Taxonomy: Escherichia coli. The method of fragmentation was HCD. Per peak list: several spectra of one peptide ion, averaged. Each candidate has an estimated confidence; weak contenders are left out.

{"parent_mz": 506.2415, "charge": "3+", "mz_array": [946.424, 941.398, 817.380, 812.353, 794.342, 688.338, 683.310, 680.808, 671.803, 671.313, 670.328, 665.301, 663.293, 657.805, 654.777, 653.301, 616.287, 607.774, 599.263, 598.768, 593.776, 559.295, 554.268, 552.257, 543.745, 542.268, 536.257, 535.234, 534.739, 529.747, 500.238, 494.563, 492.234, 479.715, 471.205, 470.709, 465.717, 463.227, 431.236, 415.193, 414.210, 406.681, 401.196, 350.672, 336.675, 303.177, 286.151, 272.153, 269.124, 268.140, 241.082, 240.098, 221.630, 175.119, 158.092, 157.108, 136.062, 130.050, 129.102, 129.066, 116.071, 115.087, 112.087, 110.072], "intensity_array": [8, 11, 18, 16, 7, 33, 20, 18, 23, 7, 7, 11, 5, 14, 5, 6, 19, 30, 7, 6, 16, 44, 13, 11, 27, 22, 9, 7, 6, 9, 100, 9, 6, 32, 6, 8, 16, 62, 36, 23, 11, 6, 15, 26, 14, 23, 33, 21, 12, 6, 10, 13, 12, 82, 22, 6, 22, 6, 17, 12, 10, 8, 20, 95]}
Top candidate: ERREEEEQQQR [very high, 99%]
Chemical formula: C58H97N23O25
Calculated monoisotopic mass: 1515.7026 Da
Bonds covered: 10 of 10
Residues whose order the peaks leave open: none
Identified fragments:
112.087,imm(R-NH3)
157.108,y1-H2O
158.092,y1-NH3
175.119,y1
221.630,b3(2+)
268.140,b2-H2O
269.124,b2-NH3
286.151,b2
303.177,y2
350.672,b5(2+)
406.681,b6-NH3(2+)
414.210,y3-NH3
415.193,b6(2+)
431.236,y3
463.227,y10(3+)
470.709,b7-H2O(2+)
471.205,b7-NH3(2+)
479.715,b7(2+)
500.238,p-H2O(3+)
534.739,b8-H2O(2+)
535.234,b8-NH3(2+)
542.268,y4-NH3
543.745,b8(2+)
554.268,b4-NH3
559.295,y4
598.768,b9-H2O(2+)
599.263,b9-NH3(2+)
607.774,b9(2+)
616.287,y9(2+)
663.293,b10-NH3(2+)
670.328,y5-H2O
671.313,y5-NH3
671.803,b10(2+)
683.310,b5-NH3
688.338,y5
812.353,b6-NH3
817.380,y6
941.398,b7-NH3
946.424,y7